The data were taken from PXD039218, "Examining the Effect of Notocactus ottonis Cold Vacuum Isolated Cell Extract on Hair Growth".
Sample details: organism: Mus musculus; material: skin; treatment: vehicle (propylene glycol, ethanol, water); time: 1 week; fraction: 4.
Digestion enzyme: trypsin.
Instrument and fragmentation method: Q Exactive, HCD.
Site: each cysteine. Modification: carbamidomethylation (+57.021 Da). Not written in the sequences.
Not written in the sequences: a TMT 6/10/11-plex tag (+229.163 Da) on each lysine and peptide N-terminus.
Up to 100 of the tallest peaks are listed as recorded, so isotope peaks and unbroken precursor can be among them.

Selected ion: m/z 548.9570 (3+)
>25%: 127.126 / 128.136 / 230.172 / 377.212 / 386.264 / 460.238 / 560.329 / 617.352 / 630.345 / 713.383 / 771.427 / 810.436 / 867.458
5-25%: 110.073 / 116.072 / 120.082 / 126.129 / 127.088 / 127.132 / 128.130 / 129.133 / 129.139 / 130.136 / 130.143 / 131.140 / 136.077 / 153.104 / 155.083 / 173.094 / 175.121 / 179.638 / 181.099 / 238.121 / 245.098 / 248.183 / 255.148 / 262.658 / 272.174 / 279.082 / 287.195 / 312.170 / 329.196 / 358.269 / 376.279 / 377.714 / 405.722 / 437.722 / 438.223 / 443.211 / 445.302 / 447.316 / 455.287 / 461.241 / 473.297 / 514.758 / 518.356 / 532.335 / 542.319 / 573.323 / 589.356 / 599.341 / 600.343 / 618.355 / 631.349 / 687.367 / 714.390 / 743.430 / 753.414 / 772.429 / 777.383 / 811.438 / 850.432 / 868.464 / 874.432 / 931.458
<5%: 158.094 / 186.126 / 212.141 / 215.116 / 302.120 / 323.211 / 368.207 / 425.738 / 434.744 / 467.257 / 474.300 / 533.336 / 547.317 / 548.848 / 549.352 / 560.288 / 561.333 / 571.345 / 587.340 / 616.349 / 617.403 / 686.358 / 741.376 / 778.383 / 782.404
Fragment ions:
* 617.352 = b5
* 630.345 = y6
* 867.458 = y9-CH4SO
* 810.436 = y8-CH4SO
* 771.427 = b7
* 230.172 = whole tag
* 560.329 = b4
* 713.383 = y7-CH4SO
* 386.264 = b2
* 127.126 = tag reporter
* 460.238 = y4
* 128.136 = tag reporter
* 126.129 = tag reporter
* 128.130 = tag reporter
* 130.136 = tag reporter
* 312.170 = y3-NH3
* 129.139 = tag reporter
* 618.355 = b5 M+1
* 129.133 = tag reporter
* 127.132 = tag reporter
* 473.297 = b3
* 287.195 = b1
* 358.269 = a2
* 589.356 = a5
* 532.335 = a4
* 599.341 = b5-H2O
* 542.319 = b4-H2O
* 127.088 = internal GP-CO
* 811.438 = y8-CH4SO M+1
* 329.196 = y3
* 131.140 = tag reporter
* 130.143 = tag reporter
* 255.148 = y2-NH3
* 155.083 = internal GP
* 175.121 = y1
* 743.430 = a7
* 777.383 = y7
* 405.722 = y8-CH4SO 2+
* 437.722 = y8 2+
* 868.464 = y9-CH4SO M+1
* 631.349 = y6 M+1
* 772.429 = b7 M+1
* 714.390 = y7-CH4SO M+1
* 931.458 = y9
* 573.323 = y5
* 445.302 = a3
* 245.098 = internal PM[Oxidation]
* 438.223 = y8 2+ M+1
* 461.241 = y4 M+1
* 874.432 = y8
* 443.211 = y4-NH3
* 272.174 = y2
* 455.287 = b3-H2O
* 753.414 = b7-H2O
* 600.343 = b5-H2O M+1
* 514.758 = y10 2+
* 158.094 = y1-NH3
* 533.336 = a4 M+1
* 474.300 = b3 M+1
* 561.333 = b4 M+1
* 778.383 = y7 M+1
* 302.120 = internal GPM[Oxidation]
Candidate: GVSSGPGPM[Oxidation]GLMGPR
Conf.: almost certain, 99%
PTMs: oxidation on M9 | Calculated monoisotopic mass: 1643.8326 Da | Precursor mass error: +10.0 ppm | Bonds covered: 14 of 14 | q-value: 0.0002 | Protein match: Collagen alpha-2(I) chain (Col1a2, Q01149) | Location: 91-105 | Precursor neutral mass: 1643.849 Da | Order not fixed by the main ion series: none